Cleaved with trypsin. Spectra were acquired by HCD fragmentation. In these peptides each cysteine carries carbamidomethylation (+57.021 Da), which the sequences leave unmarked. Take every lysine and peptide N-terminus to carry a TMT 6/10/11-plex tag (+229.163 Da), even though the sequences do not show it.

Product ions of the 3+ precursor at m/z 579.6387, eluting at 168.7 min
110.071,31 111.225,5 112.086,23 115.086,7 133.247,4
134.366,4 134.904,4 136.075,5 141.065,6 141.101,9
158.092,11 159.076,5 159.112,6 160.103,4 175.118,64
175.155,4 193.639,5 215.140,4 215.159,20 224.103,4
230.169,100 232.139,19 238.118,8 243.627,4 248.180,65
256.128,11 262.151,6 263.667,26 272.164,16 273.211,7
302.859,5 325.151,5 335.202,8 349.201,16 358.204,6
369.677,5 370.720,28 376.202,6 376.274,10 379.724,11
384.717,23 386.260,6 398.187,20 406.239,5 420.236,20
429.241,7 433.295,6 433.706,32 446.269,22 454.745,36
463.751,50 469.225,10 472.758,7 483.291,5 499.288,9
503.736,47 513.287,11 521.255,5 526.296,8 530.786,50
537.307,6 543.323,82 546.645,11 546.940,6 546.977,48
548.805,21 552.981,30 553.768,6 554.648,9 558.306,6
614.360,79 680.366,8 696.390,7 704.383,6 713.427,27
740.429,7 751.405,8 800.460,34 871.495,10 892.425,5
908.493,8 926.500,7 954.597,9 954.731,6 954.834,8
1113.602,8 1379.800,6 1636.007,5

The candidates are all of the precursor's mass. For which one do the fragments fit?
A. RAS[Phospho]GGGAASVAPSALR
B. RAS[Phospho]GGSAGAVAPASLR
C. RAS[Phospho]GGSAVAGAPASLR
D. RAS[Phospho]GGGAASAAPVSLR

A

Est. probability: 0.99
Peak identities: 112.086 -> imm(R-17); 141.065 -> AS-18 internal; 158.092 -> y1-17; 159.076 -> AS internal; 175.118 -> y1; 193.639 -> b1^2; 230.169 -> tag ion; 238.118 -> APS-18 internal; 256.128 -> APS internal; 263.667 -> b3-98^2; 272.164 -> y5^2; 349.201 -> b6-98^2; 369.677 -> b5^2; 384.717 -> b7-98^2; 398.187 -> b6^2; 420.236 -> b8-98^2; 429.241 -> y4-17; 433.706 -> b7^2; 446.269 -> y4; 463.751 -> b9-98^2; 469.225 -> b8^2; 503.736 -> b9-18^2; 513.287 -> b10-98^2; 526.296 -> y5-17; 543.323 -> y5; 546.977 -> prec-98^3; 548.805 -> b11-98^2; 614.360 -> y6; 713.427 -> y7; 800.460 -> y8; 871.495 -> y9; 926.500 -> b9-98; 1113.602 -> y13